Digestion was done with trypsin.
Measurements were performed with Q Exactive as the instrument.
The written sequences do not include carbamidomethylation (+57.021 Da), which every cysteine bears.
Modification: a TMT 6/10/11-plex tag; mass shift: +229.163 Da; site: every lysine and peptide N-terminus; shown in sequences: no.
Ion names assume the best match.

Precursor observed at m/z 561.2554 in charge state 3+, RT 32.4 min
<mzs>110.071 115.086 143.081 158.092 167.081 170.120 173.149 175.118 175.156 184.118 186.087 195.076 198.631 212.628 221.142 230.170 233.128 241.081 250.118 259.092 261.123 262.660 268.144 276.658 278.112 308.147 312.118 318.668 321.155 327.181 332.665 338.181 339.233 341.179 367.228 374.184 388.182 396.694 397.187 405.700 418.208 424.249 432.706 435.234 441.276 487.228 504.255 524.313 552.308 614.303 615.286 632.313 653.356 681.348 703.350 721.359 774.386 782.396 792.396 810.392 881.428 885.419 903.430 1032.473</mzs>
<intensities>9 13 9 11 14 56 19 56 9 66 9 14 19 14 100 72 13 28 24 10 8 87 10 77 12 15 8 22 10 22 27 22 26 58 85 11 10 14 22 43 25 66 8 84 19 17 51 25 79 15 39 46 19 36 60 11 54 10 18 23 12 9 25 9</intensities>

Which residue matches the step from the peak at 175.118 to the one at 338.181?
The gap comes to 163.063. The residue that fits is tyrosine (Y), residue mass 163.063.

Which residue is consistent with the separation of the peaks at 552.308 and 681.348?
Peak-to-peak difference 129.040; matches glutamate (E), residue mass 129.043.

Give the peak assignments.
b1 = 367.228; y3 = 435.234; b3 = 552.308; b3++ = 276.658; cleaved tag = 230.170; b1++ = 184.118; b2 = 424.249; y6-H3PO4 = 703.350; b4++ = 341.179; y1 = 175.118; y7-H3PO4 = 774.386; y4-H3PO4 = 504.255; y5-H3PO4 = 632.313; b5++ = 405.700; b4 = 681.348; internal EE-H2O = 241.081; b4-NH3++ = 332.665; a1 = 339.233; a3 = 524.313; y3-NH3 = 418.208; y8-H3PO4 = 903.430; b5 = 810.392; b5-NH3++ = 397.187; y2 = 338.181; a4 = 653.356; b2++ = 212.628; b5-H2O++ = 396.694; internal PY-CO = 233.128; internal AA-CO = 115.086; b6 = 881.428; y1-NH3 = 158.092; b3-NH3++ = 268.144; y2-NH3 = 321.155; internal EE = 259.092; a5 = 782.396; internal AA = 143.081; internal GQ = 186.087; y9-H3PO4 = 1032.473; Imm-H = 110.071; internal PY = 261.123; b6-NH3++ = 432.706

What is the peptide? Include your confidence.
HGQEEAAQS[+79.9663]PYR (confidence 0.99)

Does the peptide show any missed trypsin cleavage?
None.

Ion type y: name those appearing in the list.
y1, y2 and y3.

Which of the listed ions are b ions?
b1, b2, b3, b4, b5 and b6.

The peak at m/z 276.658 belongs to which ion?
m/z: 276.658 | Ion: b3++ | Description: the first 3 residues (HGQ), charge 2+